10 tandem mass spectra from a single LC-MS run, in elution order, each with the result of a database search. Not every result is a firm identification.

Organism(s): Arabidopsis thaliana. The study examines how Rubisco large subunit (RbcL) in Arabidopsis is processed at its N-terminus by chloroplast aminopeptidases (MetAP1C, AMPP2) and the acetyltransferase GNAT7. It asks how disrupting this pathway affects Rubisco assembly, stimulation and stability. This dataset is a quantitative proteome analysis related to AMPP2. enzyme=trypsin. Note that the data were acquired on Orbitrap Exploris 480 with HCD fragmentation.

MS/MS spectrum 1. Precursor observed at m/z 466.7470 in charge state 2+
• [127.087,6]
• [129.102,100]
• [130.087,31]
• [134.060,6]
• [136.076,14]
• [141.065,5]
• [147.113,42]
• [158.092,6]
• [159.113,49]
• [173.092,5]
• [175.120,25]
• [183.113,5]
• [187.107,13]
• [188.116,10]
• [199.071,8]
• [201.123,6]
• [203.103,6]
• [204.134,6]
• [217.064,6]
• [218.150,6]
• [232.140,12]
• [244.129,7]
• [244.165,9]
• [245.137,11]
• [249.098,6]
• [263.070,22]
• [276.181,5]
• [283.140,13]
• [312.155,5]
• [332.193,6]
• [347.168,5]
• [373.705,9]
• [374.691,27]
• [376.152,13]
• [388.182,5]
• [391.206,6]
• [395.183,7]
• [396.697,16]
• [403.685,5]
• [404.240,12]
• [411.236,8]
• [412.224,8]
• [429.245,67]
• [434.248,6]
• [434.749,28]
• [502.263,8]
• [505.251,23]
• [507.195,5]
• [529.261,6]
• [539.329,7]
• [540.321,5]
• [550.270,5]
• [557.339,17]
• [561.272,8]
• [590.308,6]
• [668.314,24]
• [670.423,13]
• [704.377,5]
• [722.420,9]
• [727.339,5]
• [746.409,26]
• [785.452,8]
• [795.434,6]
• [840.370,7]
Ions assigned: {"129.10": "y1-H2O", "130.09": "y1-NH3", "147.11": "y1", "199.07": "b2-CH4SO", "263.07": "b2", "283.14": "int(PGQ)", "312.16": "b3-CH4SO", "332.19": "y3", "376.15": "b3", "411.24": "y4-H2O", "412.22": "y4-NH3", "429.25": "y4", "434.75": "p-CH4SO++", "557.34": "y5", "670.42": "y6", "785.45": "y7"}
Proposed peptide: M[Oxidation]DLKPGQK
Probability correct: 99%
Not ruled out: none
Formula: C39H69N11O13S; Calculated mass: 931.4797 Da; Observed mass: 931.479 Da; Residues the ladder does not order: G6-Q7

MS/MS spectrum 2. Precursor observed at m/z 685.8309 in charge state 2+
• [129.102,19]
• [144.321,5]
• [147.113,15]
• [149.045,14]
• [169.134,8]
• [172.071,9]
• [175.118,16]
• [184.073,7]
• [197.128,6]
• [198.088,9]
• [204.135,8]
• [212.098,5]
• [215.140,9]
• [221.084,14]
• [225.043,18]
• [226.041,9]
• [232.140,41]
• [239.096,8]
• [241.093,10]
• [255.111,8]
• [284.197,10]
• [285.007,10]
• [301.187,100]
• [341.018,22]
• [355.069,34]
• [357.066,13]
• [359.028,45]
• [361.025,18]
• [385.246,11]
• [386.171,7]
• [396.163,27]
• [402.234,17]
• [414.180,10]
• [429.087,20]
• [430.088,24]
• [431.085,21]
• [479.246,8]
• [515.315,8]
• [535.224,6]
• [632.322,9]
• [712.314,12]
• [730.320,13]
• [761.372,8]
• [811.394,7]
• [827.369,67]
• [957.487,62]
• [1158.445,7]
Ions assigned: {"129.10": "y1-H2O", "147.11": "y1", "172.07": "b3", "396.16": "b7-H2O", "479.25": "y9++", "632.32": "y6", "761.37": "y7", "957.49": "y9"}
Proposed peptide: GGGGGGAPVEGEEAVK
Probability correct: 90%
Not ruled out: none
Formula: C56H91N17O23; Calculated mass: 1369.6474 Da; From protein: (thale cress) hypothetical protein (At4g05400, A0A384LFU6); Position in protein: 50-65; Observed mass: 1369.647 Da; Residues the ladder does not order: G4-A7, P8-V9, G11-V15

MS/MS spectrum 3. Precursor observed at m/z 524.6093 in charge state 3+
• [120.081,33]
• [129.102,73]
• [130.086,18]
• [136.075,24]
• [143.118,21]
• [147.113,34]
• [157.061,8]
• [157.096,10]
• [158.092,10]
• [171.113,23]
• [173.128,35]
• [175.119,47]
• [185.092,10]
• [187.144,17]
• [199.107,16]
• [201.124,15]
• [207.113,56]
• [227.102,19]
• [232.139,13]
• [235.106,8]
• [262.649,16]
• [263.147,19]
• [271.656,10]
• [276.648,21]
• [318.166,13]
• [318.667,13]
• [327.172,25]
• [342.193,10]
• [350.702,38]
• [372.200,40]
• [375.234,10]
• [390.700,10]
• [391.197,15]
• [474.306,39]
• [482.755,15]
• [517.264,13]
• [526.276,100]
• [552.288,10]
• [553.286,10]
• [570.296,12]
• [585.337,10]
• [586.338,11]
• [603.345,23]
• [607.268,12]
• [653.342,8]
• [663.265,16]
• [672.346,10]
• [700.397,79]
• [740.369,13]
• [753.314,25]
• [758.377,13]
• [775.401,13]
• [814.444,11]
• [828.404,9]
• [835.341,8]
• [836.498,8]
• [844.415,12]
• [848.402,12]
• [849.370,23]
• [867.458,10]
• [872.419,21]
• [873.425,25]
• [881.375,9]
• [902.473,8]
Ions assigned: {"158.09": "y1-NH3", "175.12": "y1", "276.65": "b5-H2O++", "327.17": "b6-H2O++", "342.19": "y6-NH3++", "350.70": "y6++", "372.20": "b3", "375.23": "y3", "474.31": "y4", "552.29": "y10++", "570.30": "b5", "585.34": "y5-H2O", "603.35": "y5", "653.34": "b6-H2O", "700.40": "y6", "740.37": "b7-H2O", "758.38": "b7", "814.44": "y7", "872.42": "b8"}
Proposed peptide: RTNPTTSNPEVSIR
Probability correct: 99%
Not ruled out: none
Formula: C64H110N22O24; Calculated mass: 1570.8063 Da; From protein: ATP synthase subunit beta, chloroplastic (atpB, P19366); Position in protein: 2-15; Observed mass: 1570.806 Da; Residues the ladder does not order: R1-N3, T6-S7, S12-I13

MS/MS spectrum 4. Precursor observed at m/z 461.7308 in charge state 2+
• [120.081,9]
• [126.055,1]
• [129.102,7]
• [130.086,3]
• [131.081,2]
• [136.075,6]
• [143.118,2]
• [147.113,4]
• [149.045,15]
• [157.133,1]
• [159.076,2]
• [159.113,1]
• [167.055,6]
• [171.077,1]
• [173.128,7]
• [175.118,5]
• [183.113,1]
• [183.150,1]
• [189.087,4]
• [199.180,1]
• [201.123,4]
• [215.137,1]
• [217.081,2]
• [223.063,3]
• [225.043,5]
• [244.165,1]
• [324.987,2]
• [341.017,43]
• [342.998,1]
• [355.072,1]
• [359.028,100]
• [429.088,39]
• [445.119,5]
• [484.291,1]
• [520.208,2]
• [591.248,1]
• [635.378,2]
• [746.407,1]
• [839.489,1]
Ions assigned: {"131.08": "a2", "159.08": "b2", "201.12": "y2-H2O", "520.21": "b5", "591.25": "b6"}
Proposed peptide: ASDVM[Oxidation]AILS
Probability correct: 90%
Not ruled out: none
Formula: C38H67N9O15S; Calculated mass: 921.4477 Da; From protein: 20 kDa chaperonin, chloroplastic (CPN20, O65282); Position in protein: 245-253; Observed mass: 921.447 Da; Residues the ladder does not order: A1-S2, D3-M5, I7-S9

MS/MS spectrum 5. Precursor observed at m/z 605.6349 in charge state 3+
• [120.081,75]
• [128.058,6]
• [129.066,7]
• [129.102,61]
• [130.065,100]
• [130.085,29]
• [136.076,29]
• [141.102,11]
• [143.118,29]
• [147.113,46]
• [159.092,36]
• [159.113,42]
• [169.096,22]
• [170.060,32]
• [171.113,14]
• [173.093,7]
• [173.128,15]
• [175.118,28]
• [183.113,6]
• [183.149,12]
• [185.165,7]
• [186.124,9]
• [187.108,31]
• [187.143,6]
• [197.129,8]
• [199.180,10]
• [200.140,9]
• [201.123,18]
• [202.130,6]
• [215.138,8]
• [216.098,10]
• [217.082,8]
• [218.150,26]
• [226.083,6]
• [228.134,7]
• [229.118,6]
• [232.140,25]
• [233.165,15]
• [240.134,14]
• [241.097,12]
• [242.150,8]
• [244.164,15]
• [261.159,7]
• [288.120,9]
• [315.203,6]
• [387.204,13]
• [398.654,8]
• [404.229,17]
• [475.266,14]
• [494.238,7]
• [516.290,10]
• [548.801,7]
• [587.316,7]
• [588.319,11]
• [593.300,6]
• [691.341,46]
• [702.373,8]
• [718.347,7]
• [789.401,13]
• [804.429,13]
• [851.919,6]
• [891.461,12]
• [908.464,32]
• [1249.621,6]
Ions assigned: {"120.08": "imm(F)", "175.12": "y1", "232.14": "y2", "233.17": "a2", "261.16": "b2", "494.24": "y4", "593.30": "y5", "908.46": "y8"}
Proposed peptide: IFENM[Oxidation]QKPAFVFDGR
Probability correct: 90%
Not ruled out: none
Formula: C83H123N21O23S; Calculated mass: 1813.8821 Da; Observed mass: 1813.883 Da; Residues the ladder does not order: I1-F2, E3-K7, P8-F10, F12-D13

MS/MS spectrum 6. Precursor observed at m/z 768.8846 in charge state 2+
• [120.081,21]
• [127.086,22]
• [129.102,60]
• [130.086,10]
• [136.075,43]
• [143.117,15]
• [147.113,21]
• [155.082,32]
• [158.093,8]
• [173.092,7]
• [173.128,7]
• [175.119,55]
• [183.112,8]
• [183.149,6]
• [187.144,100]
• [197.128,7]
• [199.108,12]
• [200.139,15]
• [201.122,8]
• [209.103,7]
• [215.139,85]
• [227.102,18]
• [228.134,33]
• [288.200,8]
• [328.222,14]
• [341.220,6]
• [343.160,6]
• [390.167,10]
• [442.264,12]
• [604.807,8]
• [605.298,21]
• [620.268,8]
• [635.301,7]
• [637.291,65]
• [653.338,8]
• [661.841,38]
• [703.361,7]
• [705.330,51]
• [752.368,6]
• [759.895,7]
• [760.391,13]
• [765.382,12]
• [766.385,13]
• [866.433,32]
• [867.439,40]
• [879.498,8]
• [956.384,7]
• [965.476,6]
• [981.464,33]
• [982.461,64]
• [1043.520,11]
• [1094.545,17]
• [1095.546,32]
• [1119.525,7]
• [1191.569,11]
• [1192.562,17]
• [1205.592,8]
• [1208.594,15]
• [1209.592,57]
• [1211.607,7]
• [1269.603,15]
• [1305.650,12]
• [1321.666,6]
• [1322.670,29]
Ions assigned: {"127.09": "a2", "129.10": "y1-H2O", "130.09": "y1-NH3", "136.08": "imm(Y)", "147.11": "y1", "155.08": "b2", "605.30": "y5-H2O", "635.30": "y11++", "703.36": "y7-CH4SO", "1269.60": "y11"}
Proposed peptide: GPIPEYIGSM[Oxidation]SELK
Probability correct: 90%
Not ruled out: none
Formula: C68H109N15O23S; Calculated mass: 1535.7541 Da; Observed mass: 1535.755 Da; Residues the ladder does not order: G1-P2, P4-L13

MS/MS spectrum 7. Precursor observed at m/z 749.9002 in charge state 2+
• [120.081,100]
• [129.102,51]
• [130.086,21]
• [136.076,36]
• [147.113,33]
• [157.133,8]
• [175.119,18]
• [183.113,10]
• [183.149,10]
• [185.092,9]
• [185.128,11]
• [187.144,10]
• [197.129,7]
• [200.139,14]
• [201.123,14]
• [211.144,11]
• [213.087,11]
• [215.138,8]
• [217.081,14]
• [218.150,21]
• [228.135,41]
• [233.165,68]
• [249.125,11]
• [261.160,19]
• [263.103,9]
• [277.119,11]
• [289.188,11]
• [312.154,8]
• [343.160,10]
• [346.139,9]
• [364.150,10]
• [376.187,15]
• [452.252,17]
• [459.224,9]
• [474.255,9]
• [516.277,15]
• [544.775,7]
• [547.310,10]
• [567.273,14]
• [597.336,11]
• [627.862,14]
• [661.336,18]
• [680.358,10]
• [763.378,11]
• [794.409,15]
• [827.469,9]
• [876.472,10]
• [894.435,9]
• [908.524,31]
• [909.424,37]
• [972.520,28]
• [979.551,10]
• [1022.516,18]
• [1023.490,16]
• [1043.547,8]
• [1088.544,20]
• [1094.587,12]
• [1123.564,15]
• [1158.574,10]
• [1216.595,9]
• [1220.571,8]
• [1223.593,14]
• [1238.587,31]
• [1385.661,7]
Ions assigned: {"175.12": "y1", "200.14": "a2", "228.14": "b2", "597.34": "y5-CH4SO", "661.34": "y5", "908.52": "y8-CH4SO", "972.52": "y8", "1043.55": "y9", "1094.59": "y10-CH4SO", "1158.57": "y10"}
Proposed peptide: LNIDAPTIPM[Oxidation]ELR
Probability correct: 90%
Not ruled out: none
Formula: C65H111N17O21S; Calculated mass: 1497.7861 Da; Observed mass: 1497.786 Da; Residues the ladder does not order: L1-N2, P6-I8, P9-L12
Likely interfering peptide: LFDTIDNLDYAAK, charge 2, m/z 749.87; its peaks: y1 147.11, y2 218.15, b2 261.16, y3 289.19, b3 376.19, y4 452.25, y6 680.36, y7 794.41, y9 1022.52, y10 1123.56, y11 1238.59, y12 1385.66

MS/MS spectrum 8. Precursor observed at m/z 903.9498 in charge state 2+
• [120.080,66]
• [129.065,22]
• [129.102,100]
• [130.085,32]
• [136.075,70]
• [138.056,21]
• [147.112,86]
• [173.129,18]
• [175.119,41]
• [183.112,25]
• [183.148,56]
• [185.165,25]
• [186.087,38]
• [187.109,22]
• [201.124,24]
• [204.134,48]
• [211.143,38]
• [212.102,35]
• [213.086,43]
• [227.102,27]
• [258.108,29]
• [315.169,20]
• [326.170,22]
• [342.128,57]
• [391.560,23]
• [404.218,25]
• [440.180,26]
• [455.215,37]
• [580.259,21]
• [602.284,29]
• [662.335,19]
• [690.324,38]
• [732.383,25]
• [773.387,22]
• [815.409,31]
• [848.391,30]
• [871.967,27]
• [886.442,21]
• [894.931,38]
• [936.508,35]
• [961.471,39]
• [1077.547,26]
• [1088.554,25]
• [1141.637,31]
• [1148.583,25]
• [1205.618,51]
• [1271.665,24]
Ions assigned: {"120.08": "imm(F)", "129.10": "y1-H2O", "130.09": "y1-NH3", "147.11": "y1", "183.15": "a2", "211.14": "b2", "258.11": "int(GAE)", "326.17": "b3", "342.13": "int(PDE)", "455.22": "b4", "602.28": "b5", "894.93": "p-H2O++", "1077.55": "y9", "1148.58": "y10", "1205.62": "y11"}
Proposed peptide: LPDEFGAEVNQLM[Oxidation]SIK
Probability correct: 90%
Not ruled out: none
Formula: C79H127N19O27S; Calculated mass: 1805.8870 Da; Observed mass: 1805.885 Da; Residues the ladder does not order: L1-P2, E8-I15

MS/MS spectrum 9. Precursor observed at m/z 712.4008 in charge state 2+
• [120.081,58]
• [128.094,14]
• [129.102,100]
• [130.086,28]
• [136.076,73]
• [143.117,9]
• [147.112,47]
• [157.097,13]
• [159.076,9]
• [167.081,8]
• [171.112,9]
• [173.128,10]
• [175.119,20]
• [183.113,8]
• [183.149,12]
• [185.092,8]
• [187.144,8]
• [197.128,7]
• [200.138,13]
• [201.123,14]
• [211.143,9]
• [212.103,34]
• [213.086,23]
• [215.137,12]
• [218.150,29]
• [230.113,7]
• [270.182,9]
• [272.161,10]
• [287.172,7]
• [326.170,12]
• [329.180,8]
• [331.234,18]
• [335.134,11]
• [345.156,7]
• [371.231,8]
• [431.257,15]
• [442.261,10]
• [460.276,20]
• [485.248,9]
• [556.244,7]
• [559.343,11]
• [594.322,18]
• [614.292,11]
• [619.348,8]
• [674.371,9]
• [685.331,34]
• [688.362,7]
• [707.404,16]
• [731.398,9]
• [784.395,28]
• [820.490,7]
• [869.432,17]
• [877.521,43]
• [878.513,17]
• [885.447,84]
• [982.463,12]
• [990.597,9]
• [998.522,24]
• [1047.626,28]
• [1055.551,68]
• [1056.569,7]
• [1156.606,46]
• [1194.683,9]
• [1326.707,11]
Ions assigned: {"120.08": "imm(F)", "129.10": "y1-H2O", "130.09": "y1-NH3", "136.08": "imm(Y)", "147.11": "y1", "159.08": "b2", "212.10": "b3-H2O", "230.11": "b3", "335.13": "int(YGN)", "431.26": "y4", "594.32": "y5", "707.40": "y6", "820.49": "y7", "877.52": "y8", "990.60": "y9", "1047.63": "y10", "1194.68": "y11"}
Proposed peptide: ASAFGLGLIYGNIK
Probability correct: 99%
Not ruled out: none
Formula: C67H106N16O18; Calculated mass: 1422.7871 Da; Observed mass: 1422.787 Da; Residues the ladder does not order: A1-S2, G11-I13
Likely interfering peptide: VGLTGLTVAEYFR, charge 2, m/z 713.39; its peaks: b2 157.10, y1 175.12, b3 270.18, y3 485.25, y4 614.29, y5 685.33, y6 784.40, y7 885.45, y8 998.52, y9 1055.55, y12 1326.71

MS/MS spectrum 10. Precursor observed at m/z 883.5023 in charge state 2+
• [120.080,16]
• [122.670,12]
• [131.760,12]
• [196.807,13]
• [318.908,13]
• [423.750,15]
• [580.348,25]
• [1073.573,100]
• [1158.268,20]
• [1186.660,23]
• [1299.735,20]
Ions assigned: {"120.08": "imm(F)", "580.35": "b6", "1073.57": "y10", "1186.66": "y11", "1299.74": "y12"}
Proposed peptide: GPQLALLPVLAFEGANR
Probability correct: 60%
Not ruled out: other - 40%
Observed mass: 1764.990 Da